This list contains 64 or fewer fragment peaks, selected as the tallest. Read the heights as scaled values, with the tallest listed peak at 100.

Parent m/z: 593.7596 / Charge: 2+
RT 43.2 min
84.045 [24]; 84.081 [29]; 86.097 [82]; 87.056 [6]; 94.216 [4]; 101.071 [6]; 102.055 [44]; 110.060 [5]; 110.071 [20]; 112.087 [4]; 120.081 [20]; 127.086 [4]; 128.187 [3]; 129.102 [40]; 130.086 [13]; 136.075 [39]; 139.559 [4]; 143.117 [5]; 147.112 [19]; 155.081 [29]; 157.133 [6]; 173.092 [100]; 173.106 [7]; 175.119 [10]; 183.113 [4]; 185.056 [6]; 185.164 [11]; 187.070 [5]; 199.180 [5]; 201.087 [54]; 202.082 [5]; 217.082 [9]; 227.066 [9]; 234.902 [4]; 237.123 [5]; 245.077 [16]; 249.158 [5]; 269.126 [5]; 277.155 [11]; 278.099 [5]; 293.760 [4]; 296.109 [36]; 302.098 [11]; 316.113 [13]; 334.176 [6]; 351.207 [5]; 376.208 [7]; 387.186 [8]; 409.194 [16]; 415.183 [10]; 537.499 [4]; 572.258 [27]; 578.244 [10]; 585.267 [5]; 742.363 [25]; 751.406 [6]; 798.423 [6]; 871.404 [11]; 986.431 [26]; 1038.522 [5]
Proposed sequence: AEDEGIYIC(mmts)K
Reliability: confident, 99%
Competing matches: none
Molecular formula: C50H79N11O18S2; Mass error: +0.0 ppm; Explained intensity: 74%; Backbone bonds with an ion: 7 of 9; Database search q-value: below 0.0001; Protein: LOW QUALITY PROTEIN: titin (LOC103524768, A0A3Q0IN52)
Peak identities: 147.112 is y1+, 296.109 is y2+, 409.194 is y3+, 572.258 is y4+, 742.363 is y6+, 871.404 is y7+, 986.431 is y8+, 201.087 is b2+, 316.113 is b3+, 129.102 is y1-H2O+, 130.086 is y1-NH3+, 278.099 is y2-H2O+, 173.092 is a2+, 187.070 is int. EG, 217.082 is int. ED-CO, 227.066 is int. ED-H2O, 245.077 is int. ED, 249.158 is int. IY-CO, 277.155 is int. IY, 302.098 is int. DEG, 334.176 is int. GIY, 415.183 is int. DEGI, 84.045 is imm E-H2O, 84.081 is imm K-NH3, 86.097 is imm L/I, 102.055 is imm E, 136.075 is imm Y

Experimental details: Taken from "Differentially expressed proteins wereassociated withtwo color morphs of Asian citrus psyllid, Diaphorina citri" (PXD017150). Sample species: Diaphorina citri. Protease for the digest: trypsin. The spectra were recorded on Q Exactive.